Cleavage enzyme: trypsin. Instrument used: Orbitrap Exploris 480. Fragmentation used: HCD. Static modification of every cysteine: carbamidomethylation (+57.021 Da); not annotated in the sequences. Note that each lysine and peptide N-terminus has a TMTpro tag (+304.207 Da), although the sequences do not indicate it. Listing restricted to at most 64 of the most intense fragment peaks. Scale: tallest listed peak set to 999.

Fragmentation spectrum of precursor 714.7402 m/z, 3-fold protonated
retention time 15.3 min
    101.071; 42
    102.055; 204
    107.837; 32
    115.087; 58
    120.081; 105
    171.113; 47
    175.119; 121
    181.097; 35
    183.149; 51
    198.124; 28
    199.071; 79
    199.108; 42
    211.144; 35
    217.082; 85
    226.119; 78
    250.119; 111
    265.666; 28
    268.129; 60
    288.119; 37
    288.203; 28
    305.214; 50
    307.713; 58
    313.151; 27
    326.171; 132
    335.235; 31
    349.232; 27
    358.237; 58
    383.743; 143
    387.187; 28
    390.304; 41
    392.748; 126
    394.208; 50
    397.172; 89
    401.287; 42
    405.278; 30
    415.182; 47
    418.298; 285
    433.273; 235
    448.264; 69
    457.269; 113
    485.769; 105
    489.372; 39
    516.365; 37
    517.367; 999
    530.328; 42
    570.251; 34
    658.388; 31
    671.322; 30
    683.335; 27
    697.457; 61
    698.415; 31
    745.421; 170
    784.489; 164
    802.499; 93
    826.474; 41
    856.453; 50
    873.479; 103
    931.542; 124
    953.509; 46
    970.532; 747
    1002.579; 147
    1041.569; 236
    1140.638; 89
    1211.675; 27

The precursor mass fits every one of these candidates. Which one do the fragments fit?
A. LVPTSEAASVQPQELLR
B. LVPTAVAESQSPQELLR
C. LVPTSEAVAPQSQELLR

It's C: LVPTSEAVAPQSQELLR.

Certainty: confident
Interpreted peaks:
imm(Q): 101.071
imm(E): 102.055
int AV: 171.113
y1: 175.119
int PT-H2O: 181.097
int PQ-CO: 198.124
int SE-H2O: 199.071
int PT: 199.108
int SE: 217.082
int PQ: 226.119
y4(2+): 265.666
int SEA: 288.119
y2: 288.203
tag ion: 305.214
int PQS: 313.151
int SEAV: 387.187
a1: 390.304
y3: 401.287
int PTSE: 415.182
b1: 418.298
y8(2+): 485.769
a2: 489.372
b2: 517.367
y4: 530.328
int PQSQE: 570.251
y5: 658.388
int PQSQEL: 683.335
b4-H2O: 697.457
y6: 745.421
b5-H2O: 784.489
b5: 802.499
y7-NH3: 856.453
y7: 873.479
b6: 931.542
y8-NH3: 953.509
y8: 970.532
b7: 1002.579
y9: 1041.569
y10: 1140.638
y11: 1211.675